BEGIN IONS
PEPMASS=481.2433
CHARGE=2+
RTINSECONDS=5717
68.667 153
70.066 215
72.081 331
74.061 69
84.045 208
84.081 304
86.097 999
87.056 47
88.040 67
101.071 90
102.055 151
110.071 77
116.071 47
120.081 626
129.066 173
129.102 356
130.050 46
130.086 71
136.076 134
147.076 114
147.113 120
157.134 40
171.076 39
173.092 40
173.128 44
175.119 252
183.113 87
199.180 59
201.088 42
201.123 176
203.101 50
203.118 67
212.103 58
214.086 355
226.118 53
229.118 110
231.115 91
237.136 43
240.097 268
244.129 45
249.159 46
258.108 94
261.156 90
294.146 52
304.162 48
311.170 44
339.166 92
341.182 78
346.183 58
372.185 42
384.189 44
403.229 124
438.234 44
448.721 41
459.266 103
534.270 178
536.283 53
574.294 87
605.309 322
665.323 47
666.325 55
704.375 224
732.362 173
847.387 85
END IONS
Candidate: EQVAMVER
ID confidence: 0.99
Mods: none
Elemental formula: C39H68N12O14S
Explained intensity: 28%
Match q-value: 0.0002
Measured neutral mass: 960.472 Da
Residues the ladder does not order: E1-Q2
Peak labels:
- V immonium, 72.08
- E-H2O immonium, 84.05
- Q immonium, 101.07
- a_1, 102.06
- y_1, 175.12
- b_2-H2O, 240.10
- b_2, 258.11
- y_2, 304.16
- b_3-H2O, 339.17
- y_3, 403.23
- y_4, 534.27
- y_5, 605.31
- y_6, 704.38
Looks chimeric with: LDGTDINGR (2+), giving b_2 229.12, y_3 346.18, y_4 459.27, y_5 574.29, y_7 732.36, y_8 847.39

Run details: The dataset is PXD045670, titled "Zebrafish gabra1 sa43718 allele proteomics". organism=Danio rerio. Protease for the digest: trypsin. Recorded on Q Exactive.